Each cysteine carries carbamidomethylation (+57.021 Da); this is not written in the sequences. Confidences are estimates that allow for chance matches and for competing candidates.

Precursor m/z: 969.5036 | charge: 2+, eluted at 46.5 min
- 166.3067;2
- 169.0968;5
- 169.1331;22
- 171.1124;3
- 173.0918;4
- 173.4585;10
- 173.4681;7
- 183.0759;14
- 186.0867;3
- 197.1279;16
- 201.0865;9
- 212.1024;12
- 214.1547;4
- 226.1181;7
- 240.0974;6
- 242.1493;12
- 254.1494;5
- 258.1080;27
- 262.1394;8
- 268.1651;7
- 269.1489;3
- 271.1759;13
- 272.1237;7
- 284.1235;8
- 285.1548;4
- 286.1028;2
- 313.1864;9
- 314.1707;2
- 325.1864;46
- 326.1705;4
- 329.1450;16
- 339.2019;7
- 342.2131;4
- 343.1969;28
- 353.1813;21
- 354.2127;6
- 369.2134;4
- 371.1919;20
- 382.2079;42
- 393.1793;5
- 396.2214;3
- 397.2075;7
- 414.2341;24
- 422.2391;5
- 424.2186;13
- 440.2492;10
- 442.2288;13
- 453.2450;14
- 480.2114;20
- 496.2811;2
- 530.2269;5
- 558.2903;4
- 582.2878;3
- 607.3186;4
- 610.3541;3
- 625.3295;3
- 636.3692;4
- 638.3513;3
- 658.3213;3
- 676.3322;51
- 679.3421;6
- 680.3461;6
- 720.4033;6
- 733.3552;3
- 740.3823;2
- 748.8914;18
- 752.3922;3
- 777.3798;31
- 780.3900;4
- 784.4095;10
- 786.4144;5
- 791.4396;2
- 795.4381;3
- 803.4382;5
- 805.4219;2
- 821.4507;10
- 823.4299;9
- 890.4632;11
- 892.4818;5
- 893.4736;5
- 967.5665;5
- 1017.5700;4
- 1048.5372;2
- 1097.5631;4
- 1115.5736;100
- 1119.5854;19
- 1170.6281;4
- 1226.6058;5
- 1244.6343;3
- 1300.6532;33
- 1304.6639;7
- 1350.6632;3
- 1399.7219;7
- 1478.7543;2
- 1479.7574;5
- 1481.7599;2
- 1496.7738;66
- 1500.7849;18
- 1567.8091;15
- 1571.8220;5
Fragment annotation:
  169.0968 AP internal
  169.1331 PV-CO internal
  171.1124 GI internal
  173.0918 a2
  183.0759 b2-H2O
  186.0867 GQ internal
  197.1279 PV internal
  201.0865 b2
  214.1547 QI-CO internal
  226.1181 QP internal
  240.0974 b3-H2O
  242.1493 QI internal
  254.1494 PVG internal
  258.1080 b3
  262.1394 y2
  268.1651 APV internal
  285.1548 VGQ internal
  313.1864 AGIA internal
  325.1864 APVG internal
  339.2019 PQI internal
  343.1969 a4
  353.1813 b4-H2O
  371.1919 b4
  382.2079 PVGQ internal
  393.1793 y3
  414.2341 a5
  424.2186 b5-H2O
  440.2492 PQIT internal
  442.2288 b5
  480.2114 y4
  530.2269 PVSMD internal
  558.2903 y10^2
  607.3186 PVGQPQ internal
  610.3541 a7
  636.3692 PQITPV internal
  638.3513 b7
  658.3213 y6-H2O
  676.3322 y6
  740.3823 y14-NH3^2
  748.8914 y14^2
  777.3798 y7
  784.4095 y15^2
  795.4381 a9
  805.4219 b9-H2O
  823.4299 b9
  890.4632 y8
  1048.5372 b11
  1097.5631 y10-H2O
  1115.5736 y10
  1226.6058 y11-NH3
  1300.6532 y12
  1399.7219 y13
  1478.7543 y14-H2O
  1479.7574 y14-NH3
  1496.7738 y14
  1567.8091 y15
Candidate: EAGIAPVGQPQITPVSMDK, probability 0.99
Formula: C84H140N22O28S
Calculated monoisotopic mass: 1936.9928 Da
Precursor error: -0.1 ppm
Matched intensity: 75%
Cleavages seen: 13 of 18
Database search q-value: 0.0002
Order taken from the database: E1-A2, G8-Q9, P10-Q11, P14-V15, D18-K19

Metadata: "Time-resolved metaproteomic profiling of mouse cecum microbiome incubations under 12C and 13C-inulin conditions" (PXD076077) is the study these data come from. enzyme=trypsin. The peptide ions were fragmented by HCD; the mass spectrometer was Orbitrap Fusion.